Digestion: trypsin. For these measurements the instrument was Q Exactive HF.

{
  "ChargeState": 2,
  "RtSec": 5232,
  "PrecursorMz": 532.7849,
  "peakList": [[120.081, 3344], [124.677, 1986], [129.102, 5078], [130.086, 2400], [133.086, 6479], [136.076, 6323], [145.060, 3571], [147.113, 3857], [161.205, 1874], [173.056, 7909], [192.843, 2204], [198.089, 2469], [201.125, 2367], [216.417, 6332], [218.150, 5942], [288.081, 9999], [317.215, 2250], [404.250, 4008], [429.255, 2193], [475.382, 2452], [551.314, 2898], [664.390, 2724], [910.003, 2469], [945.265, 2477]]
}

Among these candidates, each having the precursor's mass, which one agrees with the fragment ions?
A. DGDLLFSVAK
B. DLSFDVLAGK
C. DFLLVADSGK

Candidate A, DGDLLFSVAK. Matched b and y ions stand at 8 for A, 1 for B and 1 for C.

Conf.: 99%
Matched peaks: 147.113 -> y1; 218.150 -> y2; 317.215 -> y3; 404.250 -> y4; 551.314 -> y5; 664.390 -> y6; 173.056 -> b2; 288.081 -> b3; 129.102 -> y1-H2O; 130.086 -> y1-NH3; 201.125 -> y2-NH3; 145.060 -> a2; 120.081 -> F immonium